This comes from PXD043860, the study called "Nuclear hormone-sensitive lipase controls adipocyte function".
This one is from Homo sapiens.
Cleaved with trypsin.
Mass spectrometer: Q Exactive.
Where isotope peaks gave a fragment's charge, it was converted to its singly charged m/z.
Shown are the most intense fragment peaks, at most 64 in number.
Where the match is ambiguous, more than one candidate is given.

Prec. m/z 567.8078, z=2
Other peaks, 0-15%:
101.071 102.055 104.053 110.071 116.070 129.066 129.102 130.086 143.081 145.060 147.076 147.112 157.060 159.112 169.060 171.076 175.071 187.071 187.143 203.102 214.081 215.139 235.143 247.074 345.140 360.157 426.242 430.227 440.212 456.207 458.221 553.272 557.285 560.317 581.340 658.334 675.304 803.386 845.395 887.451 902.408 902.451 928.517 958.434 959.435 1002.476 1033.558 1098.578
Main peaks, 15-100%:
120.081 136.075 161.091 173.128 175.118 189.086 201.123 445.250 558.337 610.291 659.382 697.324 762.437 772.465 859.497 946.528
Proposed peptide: TSSSITLQAAR
Est. probability: 99%
Error: -2.6 ppm; Matched intensity: 60%; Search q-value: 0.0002; Protein match: Myosin light chain kinase, smooth muscle (MYLK, Q15746); Protein's organism: Homo sapiens; Observed mass: 1133.601 Da
Annotated peaks: 659.38: y6, 946.53: y9, 859.50: y8, 558.34: y5, 161.09: a2, 189.09: b2, 445.25: y4, 772.47: y7, 175.12: y1, 173.13: SI-28 internal, 201.12: SI internal, 171.08: b2-18, 147.08: SS-28 internal, 928.52: y9-18, 345.14: b4-18, 143.08: AA internal, 175.07: SS internal, 157.06: SS-18 internal, 187.14: IT-28 internal, 215.14: IT internal, 1033.56: y10, 101.07: Imm-Q, 458.22: b5-18